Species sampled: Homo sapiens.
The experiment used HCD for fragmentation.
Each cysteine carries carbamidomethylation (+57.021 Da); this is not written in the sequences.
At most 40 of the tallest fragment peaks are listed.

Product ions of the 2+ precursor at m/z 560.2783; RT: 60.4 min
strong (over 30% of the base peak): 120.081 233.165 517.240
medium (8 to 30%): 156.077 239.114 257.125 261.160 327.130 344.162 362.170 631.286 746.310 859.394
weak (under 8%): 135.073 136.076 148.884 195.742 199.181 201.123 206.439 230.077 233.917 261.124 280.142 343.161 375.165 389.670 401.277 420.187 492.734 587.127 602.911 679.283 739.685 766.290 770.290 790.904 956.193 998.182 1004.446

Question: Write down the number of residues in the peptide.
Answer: It has 9 residues.

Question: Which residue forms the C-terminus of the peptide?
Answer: Histidine (H).

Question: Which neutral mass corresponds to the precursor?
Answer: 1118.542 Da, the result of (m/z minus 1.00728) times 2.

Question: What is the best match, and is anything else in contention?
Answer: FLLDNPYTH
Assignment confidence: near certain, 99%
Other possibilities: none close

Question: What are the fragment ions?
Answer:
imm(F): 120.08
imm(Y): 136.08
y1: 156.08
internal DN: 230.08
a2: 233.17
y2-H2O: 239.11
y2: 257.13
internal PY: 261.12
b2: 261.16
internal DNP: 327.13
internal LDN: 343.16
internal PYT-H2O: 344.16
internal PYT: 362.17
internal NPY: 375.17
y3: 420.19
y4: 517.24
y5: 631.29
y6: 746.31
y7: 859.39

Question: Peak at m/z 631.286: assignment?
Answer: That's y5 at m/z 631.286, in other words the last 5 residues (NPYTH), charge 1+.

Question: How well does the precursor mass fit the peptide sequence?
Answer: The calculated value is m/z 560.2771, and the resulting error is +2.1 ppm.

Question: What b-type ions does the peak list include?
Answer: b2.